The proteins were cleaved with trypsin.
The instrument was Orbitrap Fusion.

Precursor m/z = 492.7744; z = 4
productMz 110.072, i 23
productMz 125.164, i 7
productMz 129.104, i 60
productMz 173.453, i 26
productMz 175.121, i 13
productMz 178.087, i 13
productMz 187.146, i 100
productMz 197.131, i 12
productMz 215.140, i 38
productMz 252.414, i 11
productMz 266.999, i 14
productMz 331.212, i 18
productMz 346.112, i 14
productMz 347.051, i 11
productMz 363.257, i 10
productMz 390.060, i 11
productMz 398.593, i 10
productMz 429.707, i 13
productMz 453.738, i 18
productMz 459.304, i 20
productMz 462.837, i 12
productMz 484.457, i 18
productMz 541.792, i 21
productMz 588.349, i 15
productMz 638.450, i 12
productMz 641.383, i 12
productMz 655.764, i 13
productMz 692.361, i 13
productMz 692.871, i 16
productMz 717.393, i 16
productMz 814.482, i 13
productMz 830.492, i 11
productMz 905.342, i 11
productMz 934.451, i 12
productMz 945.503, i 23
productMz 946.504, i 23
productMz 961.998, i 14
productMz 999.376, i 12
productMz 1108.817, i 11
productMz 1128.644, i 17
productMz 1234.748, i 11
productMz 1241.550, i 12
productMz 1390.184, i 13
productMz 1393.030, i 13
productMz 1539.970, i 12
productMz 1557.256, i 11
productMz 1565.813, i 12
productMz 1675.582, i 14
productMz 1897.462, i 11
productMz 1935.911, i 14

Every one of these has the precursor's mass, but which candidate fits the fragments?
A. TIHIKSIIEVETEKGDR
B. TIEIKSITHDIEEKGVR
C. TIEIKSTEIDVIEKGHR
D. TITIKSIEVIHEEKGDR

Candidate B.

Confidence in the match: 0.99
Interpreted peaks:
110.072,imm H
175.121,y1
187.146,a2
197.131,b2-H2O
215.140,b2
331.212,y3
459.304,y4
541.792,y9 2+
588.349,y5
692.361,y12 2+
717.393,y6
830.492,y7
945.503,y8
946.504,y8 isotope